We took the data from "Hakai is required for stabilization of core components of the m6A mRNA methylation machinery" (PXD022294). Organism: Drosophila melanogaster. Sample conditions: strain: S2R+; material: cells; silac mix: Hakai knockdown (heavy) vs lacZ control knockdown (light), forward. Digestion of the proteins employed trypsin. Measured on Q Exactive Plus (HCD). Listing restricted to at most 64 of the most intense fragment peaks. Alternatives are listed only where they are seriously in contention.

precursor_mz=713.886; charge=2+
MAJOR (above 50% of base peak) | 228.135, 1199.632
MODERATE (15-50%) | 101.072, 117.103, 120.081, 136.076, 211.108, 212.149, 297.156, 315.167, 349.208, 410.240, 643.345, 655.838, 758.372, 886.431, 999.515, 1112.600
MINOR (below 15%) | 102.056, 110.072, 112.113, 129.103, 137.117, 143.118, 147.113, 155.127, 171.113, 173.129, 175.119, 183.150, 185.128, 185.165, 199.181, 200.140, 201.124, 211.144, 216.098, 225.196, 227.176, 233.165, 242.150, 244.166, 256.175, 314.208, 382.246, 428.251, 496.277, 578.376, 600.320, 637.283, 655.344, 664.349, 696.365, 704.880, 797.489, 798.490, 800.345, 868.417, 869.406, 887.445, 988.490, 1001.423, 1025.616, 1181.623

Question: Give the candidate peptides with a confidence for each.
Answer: VQSLLQDFFHGK[+8.0142]
How sure: very high, 99%

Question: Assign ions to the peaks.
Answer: 101.072 [imm(Q)] | 110.072 [imm(H)] | 120.081 [imm(F)] | 137.117 [y1-H2O] | 155.127 [y1] | 173.129 [int(SL-CO)] | 199.181 [int(LL-CO)] | 200.140 [a2] | 201.124 [int(SL)] | 211.108 [b2-NH3] | 212.149 [y2] | 216.098 [int(QS)] | 227.176 [int(LL)] | 228.135 [b2] | 242.150 [int(LQ)] | 297.156 [b3-H2O] | 314.208 [int(SLL)] | 315.167 [b3] | 349.208 [y3] | 410.240 [b4-H2O] | 428.251 [b4] | 496.277 [y4] | 600.320 [y10 2+] | 643.345 [y5] | 655.344 [y11-H2O 2+] | 655.838 [y11-NH3 2+] | 664.349 [y11 2+] | 704.880 [parent-H2O 2+] | 758.372 [y6] | 868.417 [y7-H2O] | 869.406 [y7-NH3] | 886.431 [y7] | 999.515 [y8] | 1112.600 [y9] | 1181.623 [y10-H2O] | 1199.632 [y10]